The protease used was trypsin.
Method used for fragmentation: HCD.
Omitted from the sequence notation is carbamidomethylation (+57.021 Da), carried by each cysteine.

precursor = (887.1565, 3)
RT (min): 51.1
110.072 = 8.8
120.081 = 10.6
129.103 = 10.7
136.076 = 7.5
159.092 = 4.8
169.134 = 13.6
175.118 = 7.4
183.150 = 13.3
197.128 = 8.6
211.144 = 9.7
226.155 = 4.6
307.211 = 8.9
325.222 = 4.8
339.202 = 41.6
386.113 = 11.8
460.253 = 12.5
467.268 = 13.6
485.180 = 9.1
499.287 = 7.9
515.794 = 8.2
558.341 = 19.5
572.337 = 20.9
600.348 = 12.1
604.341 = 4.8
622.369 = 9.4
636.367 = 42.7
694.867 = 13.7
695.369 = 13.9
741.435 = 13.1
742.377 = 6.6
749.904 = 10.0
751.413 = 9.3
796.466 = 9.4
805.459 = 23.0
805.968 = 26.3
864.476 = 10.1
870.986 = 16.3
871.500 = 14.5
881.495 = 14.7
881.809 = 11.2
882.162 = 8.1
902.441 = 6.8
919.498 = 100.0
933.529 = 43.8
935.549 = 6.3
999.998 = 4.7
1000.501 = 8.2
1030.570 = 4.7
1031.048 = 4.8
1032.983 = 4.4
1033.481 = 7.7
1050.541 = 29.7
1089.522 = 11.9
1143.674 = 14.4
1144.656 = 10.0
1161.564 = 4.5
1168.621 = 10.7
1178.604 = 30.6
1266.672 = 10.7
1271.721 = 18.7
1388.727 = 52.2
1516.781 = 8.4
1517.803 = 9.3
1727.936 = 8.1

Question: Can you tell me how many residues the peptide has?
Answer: 23 amino acid residues.

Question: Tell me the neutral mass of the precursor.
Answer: 2658.448 Da = 3 × (m/z − 1.00728).

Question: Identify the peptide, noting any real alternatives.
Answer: {"KPVFQPVHPIQPIQMPAFTTVQR": "confident, 99%"}

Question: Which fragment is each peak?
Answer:
175.118 → y1
604.341 → y5
751.413 → y6
919.498 → y8
460.253 → y8++
1050.541 → y9
1178.604 → y10
1388.727 → y12
694.867 → y12++
1516.781 → y13
226.155 → b2
325.222 → b3
600.348 → b5
796.466 → b7
933.529 → b8
467.268 → b8++
1030.570 → b9
515.794 → b9++
1143.674 → b10
572.337 → b10++
1271.721 → b11
636.367 → b11++
741.435 → b13++
805.459 → b14++
870.986 → b15++
1161.564 → y10-NH3
749.904 → y13-H2O++
307.211 → b3-H2O
169.134 → internal PV-CO
183.150 → internal PI-CO
197.128 → internal PV
211.144 → internal PI
339.202 → internal PIQ
110.072 → immonium H
120.081 → immonium F
695.369 → y12++ M+1

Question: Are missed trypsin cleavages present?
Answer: No.

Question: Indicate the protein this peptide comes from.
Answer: CCR4-NOT transcription complex subunit 10 (CNOT10, Q9H9A5), residues 721 to 743.

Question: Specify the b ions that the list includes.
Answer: b2, b3, b5, b7, b8, b9, b10, b11, b13, b14 and b15.

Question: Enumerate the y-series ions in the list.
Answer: y1, y5, y6, y8, y9, y10, y12 and y13.